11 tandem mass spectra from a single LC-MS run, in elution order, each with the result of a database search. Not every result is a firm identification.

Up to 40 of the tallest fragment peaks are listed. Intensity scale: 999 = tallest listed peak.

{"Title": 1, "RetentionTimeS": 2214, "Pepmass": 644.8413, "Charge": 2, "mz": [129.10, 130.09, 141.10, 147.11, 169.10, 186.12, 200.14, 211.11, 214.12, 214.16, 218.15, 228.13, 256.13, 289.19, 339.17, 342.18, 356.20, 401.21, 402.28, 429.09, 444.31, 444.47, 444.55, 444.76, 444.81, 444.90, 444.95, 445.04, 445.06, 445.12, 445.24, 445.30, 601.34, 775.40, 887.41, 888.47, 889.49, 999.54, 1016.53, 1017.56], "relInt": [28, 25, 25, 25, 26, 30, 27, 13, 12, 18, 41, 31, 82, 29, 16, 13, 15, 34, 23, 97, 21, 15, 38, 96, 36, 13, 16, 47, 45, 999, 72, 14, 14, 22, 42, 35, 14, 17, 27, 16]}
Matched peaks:
147.11 → y1 +K
218.15 → y2 +A
289.19 → y3 +A
402.28 → y4 +I
888.47 → y8
1016.53 → y9 +Q
601.34 → y10++ +K[+57.0215]
401.21 → b3 +SK[+57.0215]Q
887.41 → b7
129.10 → y1-H2O
130.09 → y1-NH3
200.14 → y2-H2O
256.13 → b2-NH3
ID: SK[+57.0215]QLEEDIAAK [low] or [+57.0215]-SKQLEEDIAAK [very low]
Precursor neutral mass: 1287.668 Da

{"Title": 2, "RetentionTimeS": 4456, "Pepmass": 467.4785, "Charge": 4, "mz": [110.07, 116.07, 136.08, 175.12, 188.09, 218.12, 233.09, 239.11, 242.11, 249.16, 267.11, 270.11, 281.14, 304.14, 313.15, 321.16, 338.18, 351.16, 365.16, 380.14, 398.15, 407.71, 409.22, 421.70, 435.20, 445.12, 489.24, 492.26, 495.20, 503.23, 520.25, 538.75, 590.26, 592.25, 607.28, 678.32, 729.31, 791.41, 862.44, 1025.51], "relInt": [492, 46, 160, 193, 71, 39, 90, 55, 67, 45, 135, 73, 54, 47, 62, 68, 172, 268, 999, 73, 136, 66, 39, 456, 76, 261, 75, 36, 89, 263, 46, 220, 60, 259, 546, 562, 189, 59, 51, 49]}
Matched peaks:
175.12 → y1 +R
338.18 → y2 +Y
409.22 → y3 +A
492.26 → y4 +T[-18.0106]
607.28 → y5 +D
304.14 → y5++
678.32 → y6 +A
791.41 → y7 +I
862.44 → y8 +A
1025.51 → y9 +Y
267.11 → b2 +HE
398.15 → b3 +M
495.20 → b4 +P
592.25 → b5 +P
729.31 → b6 +H
365.16 → b6++
421.70 → b7++ +I
503.23 → b8++ +Y
538.75 → b9++ +A
321.16 → y2-NH3
590.26 → y5-NH3
380.14 → b3-H2O
239.11 → a2
270.11 → ADT[-18.0106] internal
110.07 → Imm-H
136.08 → Imm-Y
ID: HEMPPHIYAIADT[-18.0106]AYR [fairly high]
PTMs: dehydration on T13
Precursor mass error: -1.8 ppm
Intensity explained: 81%
Backbone bonds with an ion: 14 of 15
Precursor neutral mass: 1865.885 Da

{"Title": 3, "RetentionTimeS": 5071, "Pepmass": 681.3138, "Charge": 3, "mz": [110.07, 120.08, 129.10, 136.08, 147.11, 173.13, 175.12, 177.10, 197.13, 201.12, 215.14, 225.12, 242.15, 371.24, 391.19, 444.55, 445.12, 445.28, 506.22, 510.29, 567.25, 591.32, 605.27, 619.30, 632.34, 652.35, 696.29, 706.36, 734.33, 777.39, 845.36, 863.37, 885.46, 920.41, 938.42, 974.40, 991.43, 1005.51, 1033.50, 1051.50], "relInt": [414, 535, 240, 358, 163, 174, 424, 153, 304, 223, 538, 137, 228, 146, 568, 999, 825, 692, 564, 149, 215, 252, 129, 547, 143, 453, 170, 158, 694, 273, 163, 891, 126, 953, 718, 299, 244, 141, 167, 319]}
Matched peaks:
175.12 → y1 +R
391.19 → y3 +SE
506.22 → y4 +D
619.30 → y5 +L
734.33 → y6 +D
863.37 → y7 +E
991.43 → y8 +Q
938.42 → b8
1051.50 → b9 +L
845.36 → y7-H2O
974.40 → y8-NH3
225.12 → b2-H2O
605.27 → b5-H2O
920.41 → b8-H2O
1033.50 → b9-H2O
215.14 → a2
173.13 → IS-CO internal
201.12 → IS internal
242.15 → LQ internal
110.07 → Imm-H
ID: ELEGH[+57.0215]ISDLQEDLDSER [low] or ELE[+57.0215]GHISDLQEDLDSER [very low]
Precursor neutral mass: 2040.920 Da

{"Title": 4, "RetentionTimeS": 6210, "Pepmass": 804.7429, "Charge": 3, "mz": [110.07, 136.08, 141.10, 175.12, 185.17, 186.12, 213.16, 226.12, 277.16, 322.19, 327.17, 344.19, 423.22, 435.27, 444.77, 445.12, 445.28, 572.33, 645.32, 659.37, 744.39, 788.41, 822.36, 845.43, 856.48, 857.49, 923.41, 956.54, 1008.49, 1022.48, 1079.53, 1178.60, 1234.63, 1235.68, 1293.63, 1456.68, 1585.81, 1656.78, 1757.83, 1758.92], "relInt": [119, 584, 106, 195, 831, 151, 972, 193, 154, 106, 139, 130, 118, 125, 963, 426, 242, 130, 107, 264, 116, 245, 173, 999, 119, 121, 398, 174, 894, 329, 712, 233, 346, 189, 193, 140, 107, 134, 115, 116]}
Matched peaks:
175.12 → y1 +R
322.19 → y2 +F
435.27 → y3 +L
572.33 → y4 +H
659.37 → y5 +S
788.41 → y6 +E
845.43 → y7 +G
423.22 → y7++
1008.49 → y8 +Y
1079.53 → y9 +A
1178.60 → y10 +V
1293.63 → y11 +D
1456.68 → y12 +Y
1656.78 → y14 +AE
1757.83 → y15 +T
213.16 → b2 +VL
956.54 → b9
1234.63 → b11 +YD
185.17 → a2
344.19 → TGK[+57.0215] internal
110.07 → Imm-H
136.08 → Imm-Y
ID: VLVTGK[+57.0215]TAEYDVAYGESHLFR [low] or [+57.0215]-VLVTGKTAEYDVAYGESHLFR [very low]
Precursor neutral mass: 2411.207 Da

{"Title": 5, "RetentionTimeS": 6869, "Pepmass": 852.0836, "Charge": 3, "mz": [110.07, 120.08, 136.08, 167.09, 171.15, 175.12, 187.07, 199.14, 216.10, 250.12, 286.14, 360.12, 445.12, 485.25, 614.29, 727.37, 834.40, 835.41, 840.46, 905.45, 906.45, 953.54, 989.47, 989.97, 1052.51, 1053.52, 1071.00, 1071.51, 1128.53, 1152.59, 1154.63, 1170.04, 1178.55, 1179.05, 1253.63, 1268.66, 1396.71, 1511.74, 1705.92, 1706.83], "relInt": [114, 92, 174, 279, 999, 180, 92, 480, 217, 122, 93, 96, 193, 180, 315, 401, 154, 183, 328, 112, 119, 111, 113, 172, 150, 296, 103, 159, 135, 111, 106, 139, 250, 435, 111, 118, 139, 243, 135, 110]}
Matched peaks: nothing assigned
ID: no reliable match
Precursor neutral mass: 2553.229 Da

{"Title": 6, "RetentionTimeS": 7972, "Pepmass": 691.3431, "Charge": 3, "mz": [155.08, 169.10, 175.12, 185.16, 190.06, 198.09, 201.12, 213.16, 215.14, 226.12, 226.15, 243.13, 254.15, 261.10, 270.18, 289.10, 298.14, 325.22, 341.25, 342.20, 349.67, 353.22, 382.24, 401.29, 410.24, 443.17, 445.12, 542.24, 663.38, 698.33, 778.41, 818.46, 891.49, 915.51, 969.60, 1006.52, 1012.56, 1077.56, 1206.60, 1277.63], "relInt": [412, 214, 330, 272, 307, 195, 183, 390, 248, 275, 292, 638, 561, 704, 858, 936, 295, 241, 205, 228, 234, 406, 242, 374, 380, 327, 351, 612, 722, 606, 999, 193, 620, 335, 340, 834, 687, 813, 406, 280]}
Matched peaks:
175.12 → y1 +R
401.29 → y3 +II
663.38 → y5 +FD
778.41 → y6 +D
891.49 → y7 +I
1006.52 → y8 +D
1077.56 → y9 +A
1206.60 → y10 +E
1277.63 → y11 +A
289.10 → b2 +[+57.0215]-C[+57.0215]A
443.17 → b4 +PG
542.24 → b5 +V
698.33 → b7 +VG
190.06 → a1
261.10 → a2
155.08 → PG internal
169.10 → AP internal
226.12 → APG internal
254.15 → PGV internal
298.14 → PAE internal
342.20 → DII internal
353.22 → PGVV internal
410.24 → PGVVG internal
ID: [+57.0215]-C[+57.0215]APGVVGPAEADIDFDIIR [medium]
Precursor neutral mass: 2071.007 Da

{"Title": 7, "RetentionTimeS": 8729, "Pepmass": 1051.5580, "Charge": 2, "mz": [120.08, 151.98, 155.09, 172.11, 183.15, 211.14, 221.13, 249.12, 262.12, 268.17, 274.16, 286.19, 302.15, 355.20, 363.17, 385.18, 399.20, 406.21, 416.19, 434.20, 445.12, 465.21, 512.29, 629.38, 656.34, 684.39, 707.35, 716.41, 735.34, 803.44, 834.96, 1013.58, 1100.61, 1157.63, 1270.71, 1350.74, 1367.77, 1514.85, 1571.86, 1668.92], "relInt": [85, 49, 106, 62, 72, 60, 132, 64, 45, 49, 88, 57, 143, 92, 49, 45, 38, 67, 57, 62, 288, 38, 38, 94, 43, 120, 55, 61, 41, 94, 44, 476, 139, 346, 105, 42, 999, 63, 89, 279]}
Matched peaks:
286.19 → y2 +PR[+14.0157]
629.38 → y5 +PVF
716.41 → y6 +S
803.44 → y7 +S
1013.58 → y9 +PL
1100.61 → y10 +S
1157.63 → y11 +G
1270.71 → y12 +L
1367.77 → y13 +P
684.39 → y13++
1514.85 → y14 +F
1571.86 → y15 +G
1668.92 → y16 +P
834.96 → y16++
249.12 → b2 +TF
363.17 → b4 +GG
434.20 → b5 +A
735.34 → b8 +PGF
1350.74 → y13-NH3
416.19 → b5-H2O
221.13 → a2
406.21 → a5
707.35 → a8
211.14 → PL internal
262.12 → FGG internal
268.17 → PLG internal
302.15 → PGF internal
355.20 → PLGS internal
399.20 → PGFP internal
512.29 → PGFPL internal
ID: TFGGAPGFPLGSPLSSPVFPR[+14.0157] [fairly high]
PTMs: methylation on R21
Precursor mass error: +0.8 ppm
Intensity explained: 82%
Backbone bonds with an ion: 14 of 20
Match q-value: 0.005
Precursor neutral mass: 2101.101 Da

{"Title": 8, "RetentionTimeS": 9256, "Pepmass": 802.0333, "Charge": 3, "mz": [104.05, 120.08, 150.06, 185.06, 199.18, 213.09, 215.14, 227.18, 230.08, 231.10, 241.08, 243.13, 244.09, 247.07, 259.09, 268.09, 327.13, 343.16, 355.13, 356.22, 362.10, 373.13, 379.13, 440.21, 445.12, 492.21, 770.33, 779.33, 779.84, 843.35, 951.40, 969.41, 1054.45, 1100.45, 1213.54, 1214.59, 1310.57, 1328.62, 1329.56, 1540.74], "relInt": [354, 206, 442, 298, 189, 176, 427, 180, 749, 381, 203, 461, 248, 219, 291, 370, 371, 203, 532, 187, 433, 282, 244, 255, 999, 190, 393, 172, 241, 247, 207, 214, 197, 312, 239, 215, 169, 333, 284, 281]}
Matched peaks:
150.06 → y1 +M
379.13 → y3 +NN[+0.9840]
492.21 → y4 +L
259.09 → b2 +EE
373.13 → b3 +N
969.41 → b8
1100.45 → b9 +M
1213.54 → b10 +L
779.33 → b13++ +DQT
247.07 → y2-H2O
362.10 → y3-NH3
241.08 → b2-H2O
355.13 → b3-H2O
951.40 → b8-H2O
1310.57 → b11-H2O
770.33 → b13-H2O++
231.10 → a2
199.18 → LL-CO internal
215.14 → TL internal
227.18 → LL internal
230.08 → NN[+0.9840] internal
243.13 → LE internal
244.09 → EN internal
343.16 → LNN[+0.9840] internal
356.22 → LLE internal
104.05 → Imm-M
779.84 → b13++ isotope
ID: EENLSMHQMLDQTLLELNN[+0.9840]M [low] or EENLSMHQMLDQTLLELN[+0.9840]NM [low]
Precursor neutral mass: 2403.078 Da

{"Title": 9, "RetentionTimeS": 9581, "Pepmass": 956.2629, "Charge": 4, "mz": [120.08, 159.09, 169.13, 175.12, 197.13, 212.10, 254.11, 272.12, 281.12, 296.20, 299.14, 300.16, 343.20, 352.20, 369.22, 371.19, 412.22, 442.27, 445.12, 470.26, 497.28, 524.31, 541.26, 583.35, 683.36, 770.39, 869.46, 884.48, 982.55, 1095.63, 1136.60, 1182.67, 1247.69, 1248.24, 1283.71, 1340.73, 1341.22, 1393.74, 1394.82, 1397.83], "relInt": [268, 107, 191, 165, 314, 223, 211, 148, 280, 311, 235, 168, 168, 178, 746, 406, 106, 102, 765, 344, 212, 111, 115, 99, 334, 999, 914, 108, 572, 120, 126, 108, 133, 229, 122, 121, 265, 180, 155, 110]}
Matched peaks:
175.12 → y1 +R
369.22 → y3 +PP
497.28 → y4 +Q
683.36 → y5 +W
770.39 → y6 +S
869.46 → y7 +V
982.55 → y8 +L
1095.63 → y9 +L
1182.67 → y10 +S
1393.74 → y12 +PN
1247.69 → y22++
1340.73 → y24++ +DA
272.12 → b3 +SSP
371.19 → b4 +V
470.26 → b5 +V
583.35 → b6 +I
352.20 → y3-NH3
254.11 → b3-H2O
343.20 → a4
169.13 → PV-CO internal
197.13 → PV internal
212.10 → PN internal
281.12 → PSN-H2O internal
296.20 → PVV internal
299.14 → PSN internal
412.22 → PSNL internal
524.31 → PVVID internal
120.08 → Imm-F
159.09 → Imm-W
ID: SSPVVIDASTAIDAPSNLRFLATTPNSLLVSWQPPR at M+1 [fairly high]
PTMs: none
Intensity explained: 79%
Backbone bonds with an ion: 16 of 35
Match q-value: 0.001
Precursor neutral mass: 3821.022 Da (M+1 peak)

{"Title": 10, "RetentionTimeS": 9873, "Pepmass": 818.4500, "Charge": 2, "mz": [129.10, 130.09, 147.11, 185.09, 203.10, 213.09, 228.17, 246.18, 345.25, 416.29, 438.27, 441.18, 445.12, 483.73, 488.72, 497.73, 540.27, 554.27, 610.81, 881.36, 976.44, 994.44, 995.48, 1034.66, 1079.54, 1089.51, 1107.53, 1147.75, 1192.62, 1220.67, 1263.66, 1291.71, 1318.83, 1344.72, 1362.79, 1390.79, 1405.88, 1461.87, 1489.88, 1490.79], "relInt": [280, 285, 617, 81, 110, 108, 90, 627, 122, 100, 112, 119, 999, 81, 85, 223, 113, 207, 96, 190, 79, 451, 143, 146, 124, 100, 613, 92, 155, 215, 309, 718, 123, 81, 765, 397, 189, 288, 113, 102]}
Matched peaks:
147.11 → y1 +K
246.18 → y2 +V
345.25 → y3 +V
416.29 → y4 +A
881.36 → b8
994.44 → b9 +L
1107.53 → b10 +L
129.10 → y1-H2O
130.09 → y1-NH3
228.17 → y2-H2O
213.09 → b2-H2O
976.44 → b9-H2O
1089.51 → b10-H2O
203.10 → a2
1079.54 → a10
ID: ETSGNLEQLLLAVVK and a sodium ion in place of a proton (+21.982 Da), position not fixed by the fragments [fairly high]
Precursor neutral mass: 1634.885 Da

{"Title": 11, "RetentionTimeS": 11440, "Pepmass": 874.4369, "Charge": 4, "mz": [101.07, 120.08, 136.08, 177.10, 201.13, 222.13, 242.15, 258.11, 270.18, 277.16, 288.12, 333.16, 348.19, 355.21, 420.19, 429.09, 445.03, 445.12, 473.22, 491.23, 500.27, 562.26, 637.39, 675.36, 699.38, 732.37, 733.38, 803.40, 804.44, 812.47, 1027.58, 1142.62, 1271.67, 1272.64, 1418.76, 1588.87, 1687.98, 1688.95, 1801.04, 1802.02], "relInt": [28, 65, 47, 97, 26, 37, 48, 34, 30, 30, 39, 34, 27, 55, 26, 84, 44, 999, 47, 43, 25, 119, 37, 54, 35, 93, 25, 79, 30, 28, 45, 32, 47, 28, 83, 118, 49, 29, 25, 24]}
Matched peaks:
355.21 → y3 +HAK
333.16 → b2 +[+57.0215]-FQ
420.19 → b3 +S
491.23 → b4 +A
562.26 → b5 +A
732.37 → b7 +IG
803.40 → b8 +A
201.13 → y2-NH3
473.22 → b4-H2O
177.10 → a1
242.15 → AIG internal
270.18 → LVG internal
288.12 → EAS internal
348.19 → AYL internal
101.07 → Imm-Q
120.08 → Imm-F
136.08 → Imm-Y
ID: [+57.0215]-FQSAAIGALQEASEAYLVGLFEDTNLC[+57.0215]AIHAK [low]
Precursor neutral mass: 3493.718 Da

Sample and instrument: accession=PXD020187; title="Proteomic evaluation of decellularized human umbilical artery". Sample origin: Homo sapiens. The sample: material: umbilical artery; treatment: native (not decellularized). The digestion used trypsin. Setup: LTQ, HCD.